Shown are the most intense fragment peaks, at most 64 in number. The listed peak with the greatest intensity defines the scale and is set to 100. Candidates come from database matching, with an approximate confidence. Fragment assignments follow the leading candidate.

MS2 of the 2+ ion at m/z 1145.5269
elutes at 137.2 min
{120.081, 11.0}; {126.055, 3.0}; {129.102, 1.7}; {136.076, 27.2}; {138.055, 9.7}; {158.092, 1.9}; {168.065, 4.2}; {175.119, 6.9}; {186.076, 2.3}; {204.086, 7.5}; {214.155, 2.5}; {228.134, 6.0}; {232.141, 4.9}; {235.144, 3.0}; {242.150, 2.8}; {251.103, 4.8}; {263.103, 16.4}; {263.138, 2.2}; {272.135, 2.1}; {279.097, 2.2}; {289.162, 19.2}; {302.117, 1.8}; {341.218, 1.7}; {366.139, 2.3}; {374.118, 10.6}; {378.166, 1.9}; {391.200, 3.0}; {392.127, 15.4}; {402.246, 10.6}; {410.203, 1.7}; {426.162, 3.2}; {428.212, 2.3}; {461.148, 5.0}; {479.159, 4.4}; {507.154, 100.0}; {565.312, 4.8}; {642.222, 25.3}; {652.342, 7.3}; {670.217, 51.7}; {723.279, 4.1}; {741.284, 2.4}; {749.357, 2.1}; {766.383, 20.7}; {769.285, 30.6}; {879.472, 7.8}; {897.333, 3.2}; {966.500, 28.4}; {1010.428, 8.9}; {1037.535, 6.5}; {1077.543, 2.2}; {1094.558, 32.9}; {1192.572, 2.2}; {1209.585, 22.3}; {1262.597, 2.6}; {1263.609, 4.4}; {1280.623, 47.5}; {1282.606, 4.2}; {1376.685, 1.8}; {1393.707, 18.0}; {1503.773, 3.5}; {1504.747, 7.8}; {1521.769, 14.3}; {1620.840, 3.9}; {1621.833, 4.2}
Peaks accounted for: 175.12 -> y1 +R, 232.14 -> y2 +G, 289.16 -> y3 +G, 402.25 -> y4 +L, 565.31 -> y5 +Y, 652.34 -> y6 +S, 766.38 -> y7 +N, 879.47 -> y8 +I, 966.50 -> y9 +S, 1037.54 -> y10 +A, 1094.56 -> y11 +G, 1209.59 -> y12 +D, 1280.62 -> y13 +A, 1393.71 -> y14 +I, 1521.77 -> y15 +Q, 1620.84 -> y16 +V, 392.13 -> b3 +C[+39.9949]TF, 507.15 -> b4 +D, 670.22 -> b5 +Y, 769.29 -> b6 +V, 1010.43 -> b8 +QI, 158.09 -> y1-NH3, 272.14 -> y3-NH3, 749.36 -> y7-NH3, 1376.69 -> y14-NH3, 1504.75 -> y15-NH3, 374.12 -> b3-H2O, 479.16 -> a4, 642.22 -> a5, 214.16 -> int. QI-CO, 228.13 -> int. VQ, 235.14 -> int. YV-CO, 242.15 -> int. QI, 251.10 -> int. SY, 263.10 -> int. FD, 263.14 -> int. YV, 279.10 -> int. DY, 341.22 -> int. VQI, 378.17 -> int. DYV, 391.20 -> int. YVQ, 428.21 -> int. QIAD, 120.08 -> imm(F), 136.08 -> imm(Y), 1621.83 -> y16 13C
Possible identities:
1. C[+39.9949]TFDYVQIADGASINSYLGGR	moderate, 70%
2. another sequence or form	very weak, 30%
Measured neutral mass: 2289.039 Da

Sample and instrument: Species sampled: Mus musculus. Experimental condition: genotype: wild type; material: kidney; extract: integral membrane fraction (carbonate-extracted); time: adult. The proteins were cleaved with trypsin.